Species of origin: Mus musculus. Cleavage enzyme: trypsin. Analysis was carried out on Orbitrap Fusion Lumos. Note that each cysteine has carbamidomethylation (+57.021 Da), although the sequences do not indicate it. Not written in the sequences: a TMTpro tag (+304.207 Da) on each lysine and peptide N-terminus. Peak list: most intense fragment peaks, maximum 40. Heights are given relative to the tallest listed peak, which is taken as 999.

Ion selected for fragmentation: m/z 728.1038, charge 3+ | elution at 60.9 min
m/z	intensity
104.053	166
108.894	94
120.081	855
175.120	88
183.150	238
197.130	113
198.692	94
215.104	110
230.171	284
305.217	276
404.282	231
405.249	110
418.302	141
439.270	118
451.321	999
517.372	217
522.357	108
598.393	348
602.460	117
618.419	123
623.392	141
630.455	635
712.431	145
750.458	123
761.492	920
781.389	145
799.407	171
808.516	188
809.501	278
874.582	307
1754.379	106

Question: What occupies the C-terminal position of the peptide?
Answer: Lysine [K].

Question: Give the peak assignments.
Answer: y1+ 451.321 | y2+ 598.393 | y3+ 712.431 | y4+ 809.501 | y4++ 405.249 | b1+ 404.282 | b2+ 517.372 | b3+ 630.455 | b4+ 761.492 | b5+ 874.582 | a3+ 602.460 | internal VD 215.104 | imm(M) 104.053 | imm(F) 120.081 | whole tag 305.217

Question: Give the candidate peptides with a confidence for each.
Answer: VLLMLVDGIDPNFK, near certain, 99%